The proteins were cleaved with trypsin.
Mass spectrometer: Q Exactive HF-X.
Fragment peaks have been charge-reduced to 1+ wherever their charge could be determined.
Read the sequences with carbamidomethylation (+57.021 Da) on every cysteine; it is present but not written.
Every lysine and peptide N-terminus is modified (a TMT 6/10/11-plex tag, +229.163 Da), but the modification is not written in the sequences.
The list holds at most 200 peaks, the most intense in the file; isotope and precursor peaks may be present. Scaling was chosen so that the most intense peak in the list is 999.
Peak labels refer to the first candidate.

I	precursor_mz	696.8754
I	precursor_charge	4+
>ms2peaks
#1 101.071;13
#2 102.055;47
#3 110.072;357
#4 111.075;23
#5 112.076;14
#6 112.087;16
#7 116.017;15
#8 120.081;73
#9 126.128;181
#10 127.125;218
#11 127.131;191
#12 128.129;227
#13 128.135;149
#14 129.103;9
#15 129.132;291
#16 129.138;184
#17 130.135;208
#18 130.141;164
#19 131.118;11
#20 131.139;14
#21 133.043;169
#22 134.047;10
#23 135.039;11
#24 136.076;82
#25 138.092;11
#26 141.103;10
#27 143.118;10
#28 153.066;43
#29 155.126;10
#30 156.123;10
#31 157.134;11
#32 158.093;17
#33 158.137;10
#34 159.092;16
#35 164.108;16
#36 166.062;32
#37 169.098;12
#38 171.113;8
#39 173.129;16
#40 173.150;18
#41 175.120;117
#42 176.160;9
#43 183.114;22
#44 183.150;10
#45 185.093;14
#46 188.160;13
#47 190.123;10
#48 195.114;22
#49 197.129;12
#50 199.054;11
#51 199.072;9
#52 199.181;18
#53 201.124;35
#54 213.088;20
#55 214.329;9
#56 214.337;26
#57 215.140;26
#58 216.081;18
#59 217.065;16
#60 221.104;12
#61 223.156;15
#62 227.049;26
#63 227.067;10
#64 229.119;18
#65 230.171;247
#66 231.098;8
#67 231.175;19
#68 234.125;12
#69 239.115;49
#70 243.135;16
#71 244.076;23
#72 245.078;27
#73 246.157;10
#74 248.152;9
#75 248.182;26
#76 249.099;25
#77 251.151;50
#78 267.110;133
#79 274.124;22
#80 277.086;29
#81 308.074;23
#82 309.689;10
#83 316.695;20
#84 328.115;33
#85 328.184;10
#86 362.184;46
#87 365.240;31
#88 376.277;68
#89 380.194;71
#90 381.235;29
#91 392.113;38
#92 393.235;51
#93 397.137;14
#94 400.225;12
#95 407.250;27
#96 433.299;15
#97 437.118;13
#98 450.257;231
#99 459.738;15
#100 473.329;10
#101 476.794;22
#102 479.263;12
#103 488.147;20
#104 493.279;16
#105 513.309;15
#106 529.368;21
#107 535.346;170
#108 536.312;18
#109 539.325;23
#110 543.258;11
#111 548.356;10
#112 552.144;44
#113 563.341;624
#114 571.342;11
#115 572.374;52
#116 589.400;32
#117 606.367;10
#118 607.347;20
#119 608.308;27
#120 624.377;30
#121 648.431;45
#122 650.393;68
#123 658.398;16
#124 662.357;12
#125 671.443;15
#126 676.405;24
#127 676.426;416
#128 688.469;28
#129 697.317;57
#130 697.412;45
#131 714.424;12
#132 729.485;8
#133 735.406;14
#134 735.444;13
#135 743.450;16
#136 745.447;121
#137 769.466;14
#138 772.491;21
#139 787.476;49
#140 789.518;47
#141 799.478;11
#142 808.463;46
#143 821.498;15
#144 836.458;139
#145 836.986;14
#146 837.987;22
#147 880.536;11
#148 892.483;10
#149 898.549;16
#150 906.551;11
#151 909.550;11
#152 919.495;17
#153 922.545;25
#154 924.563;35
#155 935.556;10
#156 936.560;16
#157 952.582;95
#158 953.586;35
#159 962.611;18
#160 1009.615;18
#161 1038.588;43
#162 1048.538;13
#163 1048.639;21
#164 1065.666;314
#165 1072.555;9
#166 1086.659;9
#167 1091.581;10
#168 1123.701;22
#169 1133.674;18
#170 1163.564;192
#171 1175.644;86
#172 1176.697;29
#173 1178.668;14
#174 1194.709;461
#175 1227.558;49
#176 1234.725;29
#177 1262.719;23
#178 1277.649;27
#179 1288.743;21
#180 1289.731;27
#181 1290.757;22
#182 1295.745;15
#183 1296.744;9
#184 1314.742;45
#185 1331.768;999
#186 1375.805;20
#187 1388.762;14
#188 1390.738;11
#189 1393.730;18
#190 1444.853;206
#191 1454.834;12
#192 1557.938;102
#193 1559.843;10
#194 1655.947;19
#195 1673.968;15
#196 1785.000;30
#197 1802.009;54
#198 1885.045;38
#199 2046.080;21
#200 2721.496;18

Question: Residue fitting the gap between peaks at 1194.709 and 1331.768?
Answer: Subtraction gives 137.059, which matches the residue mass of histidine (H) (137.059).

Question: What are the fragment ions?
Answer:
| m/z | ion |
|---|---|
| 102.055 | imm. E |
| 110.072 | imm. H |
| 111.075 | imm. H isotope |
| 112.087 | imm. R-NH3 |
| 126.128 | tag reporter |
| 127.125 | tag reporter |
| 127.131 | tag reporter |
| 128.129 | tag reporter |
| 128.135 | tag reporter |
| 129.132 | tag reporter |
| 129.138 | tag reporter |
| 130.135 | tag reporter |
| 130.141 | tag reporter |
| 131.139 | tag reporter |
| 133.043 | imm. C(cam) |
| 134.047 | imm. C(cam) isotope |
| 136.076 | imm. Y |
| 143.118 | internal GI-CO |
| 158.093 | y1-NH3+ |
| 171.113 | internal GI |
| 173.129 | internal TV-CO |
| 175.120 | y1+ |
| 183.114 | internal TV-H2O |
| 201.124 | internal TV |
| 215.140 | internal EI-CO |
| 223.156 | internal IH-CO |
| 227.067 | internal ED-H2O |
| 229.119 | internal DL |
| 230.171 | tag ion |
| 231.175 | tag ion isotope |
| 239.115 | internal HE-CO |
| 243.135 | internal EI |
| 245.078 | internal ED |
| 249.099 | internal HE-H2O |
| 251.151 | internal IH |
| 267.110 | internal HE |
| 274.124 | internal IC |
| 277.086 | internal M[Oxidation]E |
| 308.074 | internal CM[Oxidation] |
| 362.184 | internal IHE-H2O |
| 365.240 | a1+ |
| 380.194 | internal IHE |
| 392.113 | internal M[Oxidation]ED |
| 393.235 | b1+ |
| 437.118 | internal CM[Oxidation]E |
| 450.257 | b2+ |
| 476.794 | y6++ |
| 479.263 | internal DLIH |
| 493.279 | internal LIHE |
| 535.346 | a3+ |
| 543.258 | internal HEIY |
| 552.144 | internal CM[Oxidation]ED |
| 563.341 | b3+ |
| 572.374 | y3-NH3+ |
| 589.400 | y3+ |
| 648.431 | a4+ |
| 671.443 | y4-NH3+ |
| 676.426 | b4+ |
| 688.469 | y4+ |
| 772.491 | y5-NH3+ |
| 789.518 | y5+ |
| 808.463 | a5+ |
| 836.458 | b5+ |
| 836.986 | y12++ |
| 919.495 | b6-CH4SO+ |
| 935.556 | y6-NH3+ |
| 952.582 | y6+ |
| 953.586 | y6+ isotope |
| 1048.538 | b7-CH4SO+ |
| 1048.639 | y7-NH3+ |
| 1065.666 | y7+ |
| 1163.564 | b8-CH4SO+ |
| 1176.697 | y8-H2O+ |
| 1194.709 | y8+ |
| 1227.558 | b8+ |
| 1314.742 | y9-NH3+ |
| 1331.768 | y9+ |
| 1444.853 | y10+ |
| 1557.938 | y11+ |
| 1655.947 | y12-NH3+ |
| 1802.009 | y13+ |
| 1885.045 | y14-CH4SO+ |

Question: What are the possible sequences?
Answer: YGIICM[Oxidation]EDLIHEIYTVGKR (confidence 0.99)

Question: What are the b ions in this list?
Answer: b1, b2, b3, b4, b5 and b8.